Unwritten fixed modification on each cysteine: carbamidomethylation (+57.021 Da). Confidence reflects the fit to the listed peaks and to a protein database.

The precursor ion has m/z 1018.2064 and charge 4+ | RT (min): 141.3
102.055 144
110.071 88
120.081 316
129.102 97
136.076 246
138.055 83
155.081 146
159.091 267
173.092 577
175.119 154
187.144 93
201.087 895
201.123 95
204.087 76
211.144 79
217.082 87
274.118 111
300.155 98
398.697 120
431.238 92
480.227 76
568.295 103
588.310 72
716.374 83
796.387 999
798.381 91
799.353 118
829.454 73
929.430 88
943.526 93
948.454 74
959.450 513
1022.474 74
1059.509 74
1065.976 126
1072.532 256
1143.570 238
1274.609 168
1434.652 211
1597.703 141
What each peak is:
796.387 → y6
201.087 → b2
173.092 → a2
959.450 → y7
120.081 → imm. F
159.091 → imm. W
1072.532 → y8
136.076 → imm. Y
1143.570 → y9
1434.652 → y11
1274.609 → y10
175.119 → y1
102.055 → imm. E
1597.703 → y12
1065.976 → y16^2
398.697 → y6^2
799.353 → y12^2
274.118 → int. SW
568.295 → y4
300.155 → b3
201.123 → int. IS
431.238 → y3
929.430 → y14^2
110.071 → imm. H
217.082 → int. DT
480.227 → y7^2
1022.474 → y15^2
Rank 1: AEVDTFMFEGHDTTTSGISWFLYCMALYPMHQQR, probability 90%
Mods: only the fixed ones | Calculated monoisotopic mass: 4068.7943 Da | Share of listed intensity explained: 85% | Bond coverage: 15 of 33 | From protein: Cytochrome P450 4B1 (Cyp4b1, Q64462) | Protein positions: 307-340 | Protein's organism: Mus musculus | Residues the ladder does not order: A1-E2, D4-I18, F21-L22, P29-M30

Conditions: Species: Mus musculus. Conditions of this sample: genotype: wild type; material: lung; extract: integral membrane fraction (carbonate-extracted); time: adult. The protease used was trypsin.